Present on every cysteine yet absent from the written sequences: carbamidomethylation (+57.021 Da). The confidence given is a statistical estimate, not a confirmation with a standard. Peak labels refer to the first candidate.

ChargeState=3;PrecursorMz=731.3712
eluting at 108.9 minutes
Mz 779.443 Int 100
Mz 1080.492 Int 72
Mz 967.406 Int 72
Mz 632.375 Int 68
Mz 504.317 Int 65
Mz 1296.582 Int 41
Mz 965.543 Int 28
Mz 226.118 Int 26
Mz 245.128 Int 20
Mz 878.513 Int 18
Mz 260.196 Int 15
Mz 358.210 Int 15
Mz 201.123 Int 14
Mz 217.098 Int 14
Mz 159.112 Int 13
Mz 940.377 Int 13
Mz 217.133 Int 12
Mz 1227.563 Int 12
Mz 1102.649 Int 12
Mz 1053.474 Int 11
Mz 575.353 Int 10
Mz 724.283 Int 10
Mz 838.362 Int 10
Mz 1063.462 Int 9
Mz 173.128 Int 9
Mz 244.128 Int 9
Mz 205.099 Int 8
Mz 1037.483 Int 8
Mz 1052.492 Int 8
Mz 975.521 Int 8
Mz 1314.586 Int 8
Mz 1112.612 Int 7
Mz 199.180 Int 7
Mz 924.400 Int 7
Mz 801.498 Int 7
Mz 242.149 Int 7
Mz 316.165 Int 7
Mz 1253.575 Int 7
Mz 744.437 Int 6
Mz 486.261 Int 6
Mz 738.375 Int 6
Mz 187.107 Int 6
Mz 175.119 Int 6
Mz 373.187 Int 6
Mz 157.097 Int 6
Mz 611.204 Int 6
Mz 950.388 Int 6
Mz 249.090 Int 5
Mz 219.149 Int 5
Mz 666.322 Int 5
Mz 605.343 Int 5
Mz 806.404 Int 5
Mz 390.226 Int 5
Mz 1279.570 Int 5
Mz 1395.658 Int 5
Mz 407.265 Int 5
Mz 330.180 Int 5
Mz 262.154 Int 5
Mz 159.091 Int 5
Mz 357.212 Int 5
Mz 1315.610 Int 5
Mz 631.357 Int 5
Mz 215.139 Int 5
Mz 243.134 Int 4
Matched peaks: 260.196 [y2 +LK] | 407.265 [y3 +F] | 504.317 [y4 +P] | 575.353 [y5 +A] | 632.375 [y6 +G] | 779.443 [y7 +F] | 390.226 [y7^2] | 878.513 [y8 +V] | 965.543 [y9 +S] | 1112.612 [y10 +F] | 244.128 [b2 +[Carbamyl]-TV] | 357.212 [b3 +I] | 666.322 [b6 +GDH] | 838.362 [b8 +GD] | 967.406 [b9 +E] | 1080.492 [b10 +L] | 1227.563 [b11 +F] | 1314.586 [b12 +S] | 226.118 [b2-18] | 1296.582 [b12-18] | 1395.658 [b13-18] | 1052.492 [a10] | 159.112 [internal-SV-28] | 187.107 [internal-SV] | 205.099 [internal-FG] | 215.139 [internal-EL-28] | 217.133 [internal-PF-28] | 243.134 [internal-EL] | 245.128 [internal-PF] | 316.165 [internal-APF] | 358.210 [internal-PFL] | 373.187 [internal-FGAP]
Match: [Carbamyl]-TVIGDHGDELFSVFGAPFLK (confidence 99%)
Formula: C102H150N24O30
Theoretical neutral mass: 2191.0950 Da
Explained intensity: 75%
Neutral mass: 2191.092 Da
Order not fixed by the main ion series: T1-V2, G4-H6, G7-D8, L19-K20

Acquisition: Sampled organism(s): Homo sapiens. Conditions of this sample: material: lung tissue; clinical group: lung adenocarcinoma tumor; method: nanoLC-MS/MS, Q Exactive Plus, data-dependent, label-free. Digest: trypsin. Which fragmentation method? HCD.